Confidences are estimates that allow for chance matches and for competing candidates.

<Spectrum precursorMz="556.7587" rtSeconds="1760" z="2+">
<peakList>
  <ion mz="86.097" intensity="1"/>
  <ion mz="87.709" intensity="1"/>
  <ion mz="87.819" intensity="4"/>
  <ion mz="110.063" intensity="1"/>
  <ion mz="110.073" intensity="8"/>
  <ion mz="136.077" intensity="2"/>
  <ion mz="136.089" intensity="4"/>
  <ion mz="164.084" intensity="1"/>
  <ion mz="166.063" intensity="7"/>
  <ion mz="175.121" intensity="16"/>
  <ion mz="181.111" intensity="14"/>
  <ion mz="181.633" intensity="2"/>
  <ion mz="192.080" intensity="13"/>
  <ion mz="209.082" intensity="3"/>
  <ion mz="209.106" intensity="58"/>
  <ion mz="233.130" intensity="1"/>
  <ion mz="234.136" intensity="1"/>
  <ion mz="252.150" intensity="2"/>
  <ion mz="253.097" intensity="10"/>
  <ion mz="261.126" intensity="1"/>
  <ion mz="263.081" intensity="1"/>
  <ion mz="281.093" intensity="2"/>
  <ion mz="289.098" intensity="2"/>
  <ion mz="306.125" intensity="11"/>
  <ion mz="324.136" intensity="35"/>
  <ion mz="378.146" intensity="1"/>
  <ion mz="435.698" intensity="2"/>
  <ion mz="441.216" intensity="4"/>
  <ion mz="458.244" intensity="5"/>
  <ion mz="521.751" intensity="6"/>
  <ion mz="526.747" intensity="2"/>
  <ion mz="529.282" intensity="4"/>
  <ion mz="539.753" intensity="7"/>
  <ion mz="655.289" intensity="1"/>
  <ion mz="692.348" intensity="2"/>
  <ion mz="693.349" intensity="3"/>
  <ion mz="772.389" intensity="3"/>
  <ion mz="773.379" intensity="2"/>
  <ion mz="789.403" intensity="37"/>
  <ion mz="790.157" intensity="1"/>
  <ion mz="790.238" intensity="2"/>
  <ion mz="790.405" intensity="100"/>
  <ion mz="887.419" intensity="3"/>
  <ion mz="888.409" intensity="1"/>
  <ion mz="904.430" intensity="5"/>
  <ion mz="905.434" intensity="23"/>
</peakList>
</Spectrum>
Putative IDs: {"AHDPYAPADR": "almost certain"}
Theoretical neutral mass: 1111.5047 Da | Precursor mass error: -1.6 ppm | Intensity explained: 51% | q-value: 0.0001 | Protein match: D-3-phosphoglycerate dehydrogenase 1, chloroplastic (PGDH1, O49485) | Organism: Arabidopsis thaliana | Observed mass: 1111.503 Da | Peptide ends: one end was not made by the enzyme
Peak labels: 175.121 [y1], 458.244 [y4], 529.282 [y5], 692.348 [y6], 789.403 [y7], 904.430 [y8], 209.106 [b2], 324.136 [b3], 655.289 [b6], 441.216 [y4-NH3], 306.125 [b3-H2O], 181.111 [a2], 233.130 [internal-PY-CO], 253.097 [internal-HD], 261.126 [internal-PY], 110.073 [imm(H)], 136.077 [imm(Y)]

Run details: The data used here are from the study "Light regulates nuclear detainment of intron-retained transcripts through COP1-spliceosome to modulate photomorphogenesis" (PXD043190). The sample analysed here came from Arabidopsis thaliana. Sample details: genotype: DCS3 overexpression (HA tag); treatment: immunoprecipitation bait DCS3 (HA tag). Proteins were proteolysed with trypsin. The peptide ions were fragmented by HCD; the mass spectrometer was Orbitrap Fusion.